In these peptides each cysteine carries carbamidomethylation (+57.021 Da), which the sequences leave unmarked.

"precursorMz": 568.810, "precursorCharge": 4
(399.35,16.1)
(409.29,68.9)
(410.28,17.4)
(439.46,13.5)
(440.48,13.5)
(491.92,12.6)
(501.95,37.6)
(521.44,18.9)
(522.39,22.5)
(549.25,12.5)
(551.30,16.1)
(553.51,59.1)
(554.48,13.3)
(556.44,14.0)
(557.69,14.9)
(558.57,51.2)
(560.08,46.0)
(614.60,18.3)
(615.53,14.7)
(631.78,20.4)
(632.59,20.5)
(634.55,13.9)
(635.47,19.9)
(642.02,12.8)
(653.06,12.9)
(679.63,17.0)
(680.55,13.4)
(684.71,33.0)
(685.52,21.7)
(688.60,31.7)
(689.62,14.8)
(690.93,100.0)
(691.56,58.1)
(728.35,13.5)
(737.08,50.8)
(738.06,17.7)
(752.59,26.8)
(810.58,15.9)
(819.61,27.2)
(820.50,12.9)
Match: TTNTHTLQIE[+14.0157]EILELLPHR
Estimated probability: 50%
Competing matches: TTNTHTLQIEEILE[+14.0157]LLPHR, probability 20%; TTNTHTLQIEE[+14.0157]ILELLPHR, probability 20%
These differ only in where the modification sits.
Fragment annotation under the best match: 690.93 [y17^3+], 409.29 [y3], 688.60 [y11^2+], 819.61 [b14^2+], 752.59 [y12^2+], 522.39 [y4], 635.47 [y5], 410.28 [y3 iso1], 642.02 [b11^2+]

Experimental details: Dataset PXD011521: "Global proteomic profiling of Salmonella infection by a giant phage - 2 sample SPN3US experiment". Protein digestion was performed with trypsin. Measured on LTQ Orbitrap Velos. Low-resolution MS/MS; allow 0.5 m/z on fragment masses.